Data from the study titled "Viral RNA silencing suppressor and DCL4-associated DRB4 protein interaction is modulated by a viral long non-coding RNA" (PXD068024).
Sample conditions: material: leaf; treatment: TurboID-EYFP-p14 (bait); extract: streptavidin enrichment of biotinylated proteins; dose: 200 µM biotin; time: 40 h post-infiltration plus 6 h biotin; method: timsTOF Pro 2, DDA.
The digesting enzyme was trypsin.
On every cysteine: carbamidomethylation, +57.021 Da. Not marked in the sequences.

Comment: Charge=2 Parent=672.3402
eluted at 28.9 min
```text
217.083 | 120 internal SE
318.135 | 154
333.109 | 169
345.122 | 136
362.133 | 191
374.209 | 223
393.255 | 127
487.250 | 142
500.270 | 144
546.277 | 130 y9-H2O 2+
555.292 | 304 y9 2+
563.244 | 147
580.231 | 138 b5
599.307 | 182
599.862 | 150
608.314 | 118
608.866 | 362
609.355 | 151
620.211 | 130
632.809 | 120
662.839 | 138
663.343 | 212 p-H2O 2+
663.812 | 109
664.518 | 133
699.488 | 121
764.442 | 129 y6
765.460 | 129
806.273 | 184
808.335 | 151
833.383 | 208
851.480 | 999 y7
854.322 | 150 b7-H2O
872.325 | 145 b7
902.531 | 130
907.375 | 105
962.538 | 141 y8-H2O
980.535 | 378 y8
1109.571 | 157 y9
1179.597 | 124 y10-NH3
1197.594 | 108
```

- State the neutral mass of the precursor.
  Result 1342.666 Da; calc: (m/z − 1.00728) × 2.

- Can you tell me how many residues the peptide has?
  11 residues.

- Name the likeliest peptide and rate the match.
  FSEESYEVILK
Match confidence: 98%
Other candidates: none close

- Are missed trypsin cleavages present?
  No missed cleavages.